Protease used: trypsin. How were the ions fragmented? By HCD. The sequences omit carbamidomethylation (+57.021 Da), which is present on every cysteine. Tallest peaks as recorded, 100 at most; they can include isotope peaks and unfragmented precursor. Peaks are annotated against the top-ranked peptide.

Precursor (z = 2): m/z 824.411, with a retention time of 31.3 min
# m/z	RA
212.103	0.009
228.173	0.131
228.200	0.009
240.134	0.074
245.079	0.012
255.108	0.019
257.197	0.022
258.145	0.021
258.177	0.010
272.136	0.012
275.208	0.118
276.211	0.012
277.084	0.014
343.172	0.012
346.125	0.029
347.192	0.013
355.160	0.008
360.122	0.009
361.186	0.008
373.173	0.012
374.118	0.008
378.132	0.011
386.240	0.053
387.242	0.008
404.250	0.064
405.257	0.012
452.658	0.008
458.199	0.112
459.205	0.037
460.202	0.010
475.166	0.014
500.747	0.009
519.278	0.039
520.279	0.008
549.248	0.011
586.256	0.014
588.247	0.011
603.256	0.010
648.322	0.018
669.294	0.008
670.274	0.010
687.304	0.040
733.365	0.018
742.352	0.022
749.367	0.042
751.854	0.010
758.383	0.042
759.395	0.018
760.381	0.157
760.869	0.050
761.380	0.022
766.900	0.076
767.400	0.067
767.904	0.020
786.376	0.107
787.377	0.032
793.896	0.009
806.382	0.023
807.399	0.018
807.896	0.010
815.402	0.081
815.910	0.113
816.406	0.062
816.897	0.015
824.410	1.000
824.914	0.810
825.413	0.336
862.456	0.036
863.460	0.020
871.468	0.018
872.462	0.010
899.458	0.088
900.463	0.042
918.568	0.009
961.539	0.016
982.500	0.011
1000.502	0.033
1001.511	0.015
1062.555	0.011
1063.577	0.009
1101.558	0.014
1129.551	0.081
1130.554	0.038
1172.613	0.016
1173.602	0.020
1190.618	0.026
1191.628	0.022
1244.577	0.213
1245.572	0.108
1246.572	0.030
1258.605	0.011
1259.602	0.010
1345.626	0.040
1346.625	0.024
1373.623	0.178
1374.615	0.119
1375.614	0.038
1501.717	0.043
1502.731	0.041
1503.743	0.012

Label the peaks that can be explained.
824.410 prec^2, 824.914 prec^2 13C, 825.413 prec^2 13C2, 1244.577 b11, 1373.623 b12, 1374.615 b12 13C, 275.208 y2, 815.910 prec-NH3^2, 458.199 b4, 1245.572 b11 13C, 786.376 b7, 899.458 b8, 815.402 prec-H2O^2, 1129.551 b10, 766.900 y13^2, 240.134 int. EK-H2O, 767.400 y13^2 13C, 404.250 y3, 816.406 prec-NH3^2 13C, 386.240 y3-H2O, 1501.717 b13, 900.463 b8 13C, 758.383 y13-NH3^2, 749.367 y6, 1502.731 b13 13C, 687.304 b6, 1345.626 a12, 519.278 y4, 1375.614 b12 13C2, 1130.554 b10 13C, 459.205 b4 13C, 862.456 y7, 1000.502 b9, 787.377 b7 13C, 1246.572 b11 13C2, 346.125 int. TED, 1190.618 y10, 1346.625 a12 13C, 742.352 b13-H2O^2, 257.197 y2-H2O, 1191.628 y10 13C, 258.145 int. EK, 863.460 y7 13C, 1173.602 y10-NH3, 767.904 y13^2 13C2, 255.108 b2-NH3, 648.322 y5, 871.468 a8, 1172.613 y10-H2O, 1001.511 b9 13C, 475.166 int. TEDE, 586.256 b5, 1101.558 a10, 276.211 y2 13C, 343.172 b3, 245.079 int. ED, 272.136 b2, 373.173 int. DEK, 1503.743 b13 13C2, 405.257 y3 13C, 1062.555 y9, 982.500 b9-H2O, 258.177 y2-NH3, 670.274 b6-NH3, 669.294 b6-H2O, 355.160 int. DEK-H2O, 374.118 int. EDE, 520.279 y4 13C, 387.242 y3-H2O 13C

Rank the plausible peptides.
DRADQTVLTEDEKK
ID confidence: secure